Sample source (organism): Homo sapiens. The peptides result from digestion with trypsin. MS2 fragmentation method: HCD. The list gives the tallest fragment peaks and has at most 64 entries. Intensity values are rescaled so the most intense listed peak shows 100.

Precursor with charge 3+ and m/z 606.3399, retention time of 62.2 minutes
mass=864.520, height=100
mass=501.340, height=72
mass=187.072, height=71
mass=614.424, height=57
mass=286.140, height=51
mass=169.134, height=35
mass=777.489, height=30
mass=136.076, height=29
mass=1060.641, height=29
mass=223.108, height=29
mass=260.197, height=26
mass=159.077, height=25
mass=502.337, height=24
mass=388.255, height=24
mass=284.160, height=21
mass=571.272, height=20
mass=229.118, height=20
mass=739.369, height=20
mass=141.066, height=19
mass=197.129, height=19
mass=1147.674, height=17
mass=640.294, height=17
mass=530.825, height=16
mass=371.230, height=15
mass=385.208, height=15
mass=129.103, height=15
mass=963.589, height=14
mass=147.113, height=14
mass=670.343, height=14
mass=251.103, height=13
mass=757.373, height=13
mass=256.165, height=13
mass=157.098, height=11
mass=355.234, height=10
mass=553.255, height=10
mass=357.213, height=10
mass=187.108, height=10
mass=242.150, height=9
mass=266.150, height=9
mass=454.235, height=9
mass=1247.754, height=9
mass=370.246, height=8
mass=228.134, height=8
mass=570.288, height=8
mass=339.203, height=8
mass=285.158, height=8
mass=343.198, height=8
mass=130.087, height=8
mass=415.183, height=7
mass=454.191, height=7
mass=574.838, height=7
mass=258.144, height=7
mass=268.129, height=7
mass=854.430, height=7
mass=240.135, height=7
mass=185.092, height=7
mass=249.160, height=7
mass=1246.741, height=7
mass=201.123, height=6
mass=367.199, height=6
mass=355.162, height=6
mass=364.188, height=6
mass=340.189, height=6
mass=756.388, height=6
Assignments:
- y1 +K, 147.113
- y2 +L, 260.197
- y3 +Q, 388.255
- y4 +L, 501.340
- y5 +L, 614.424
- y6 +Y, 777.489
- y7 +S, 864.520
- y8 +V, 963.589
- y9 +P, 1060.641
- y9^2, 530.825
- y10 +S, 1147.674
- y11 +V, 1246.741
- b2 +GE, 187.072
- b3 +V, 286.140
- b4 +Q[+0.9840], 415.183
- b6 +GV, 571.272
- b7 +V, 670.343
- b8 +S, 757.373
- b9 +P, 854.430
- y1-H2O, 129.103
- y1-NH3, 130.087
- y3-H2O, 370.246
- y3-NH3, 371.230
- b3-H2O, 268.129
- b5-H2O, 454.191
- b8-H2O, 739.369
- a2, 159.077
- a3, 258.144
- GV internal, 157.098
- PV-CO internal, 169.134
- SP internal, 185.092
- VS internal, 187.108
- PV internal, 197.129
- EV-CO internal, 201.123
- SY-CO internal, 223.108
- EV internal, 229.118
- LQ internal, 242.150
- SY internal, 251.103
- GVV internal, 256.165
- VSP-H2O internal, 266.150
- VSP internal, 284.160
- GVVS internal, 343.198
- LLQ internal, 355.234
- SYL internal, 364.188
- VQ[+0.9840]GV internal, 385.208
- Imm-Y, 136.076
- y11 isotope, 1247.754
Top candidate: GEVQ[+0.9840]GVVSPVSYLLQLK [confident]
PTMs: deamidation on Q4 | Cleavages seen: 14 of 16 | Measured neutral mass: 1815.998 Da | Order not fixed by the main ion series: G1-E2, G5-V6